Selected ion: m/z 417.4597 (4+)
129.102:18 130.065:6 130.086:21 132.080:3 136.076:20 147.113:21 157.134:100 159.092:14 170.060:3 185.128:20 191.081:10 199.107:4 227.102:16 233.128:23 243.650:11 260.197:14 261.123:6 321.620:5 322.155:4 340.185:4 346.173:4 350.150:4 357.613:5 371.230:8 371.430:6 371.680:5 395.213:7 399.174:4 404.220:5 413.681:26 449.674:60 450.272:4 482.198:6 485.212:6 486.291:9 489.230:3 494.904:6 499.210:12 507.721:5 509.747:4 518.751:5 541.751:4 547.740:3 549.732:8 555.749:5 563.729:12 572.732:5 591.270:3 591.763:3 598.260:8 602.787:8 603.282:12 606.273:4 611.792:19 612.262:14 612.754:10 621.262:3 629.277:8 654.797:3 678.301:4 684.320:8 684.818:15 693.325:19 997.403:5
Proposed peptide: ALPYWNDVIAPEIK with a calcium ion in place of two protons (+37.947 Da) (unlocalised)
Assignment confidence: high
Assigned peaks: y1-H2O (129.102); y1-NH3 (130.086); Y immonium (136.076); y1 (147.113); a2 (157.134); W immonium (159.092); b2 (185.128); int PE-CO (199.107); int PE (227.102); int PY-CO (233.128); y4++ (243.650); y2 (260.197); int PY (261.123); int YW-CO (322.155); int PEI (340.185); int YW (350.150); y3-H2O (371.230); y12++++ (371.430); y12++++ M+1 (371.680); y4 (486.291); y9-H2O++ (509.747); y9++ (518.751); y10-H2O++ (602.787); y10-NH3++ (603.282); y10++ (611.792); y11-H2O++ (684.320); y11++ (693.325); b8 (997.403)

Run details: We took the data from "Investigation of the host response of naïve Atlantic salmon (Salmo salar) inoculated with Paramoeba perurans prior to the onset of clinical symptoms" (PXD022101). The biological source of the sample is Salmo salar. Recorded for this sample: material: blood serum. Digested with trypsin. Acquired on Q Exactive with HCD.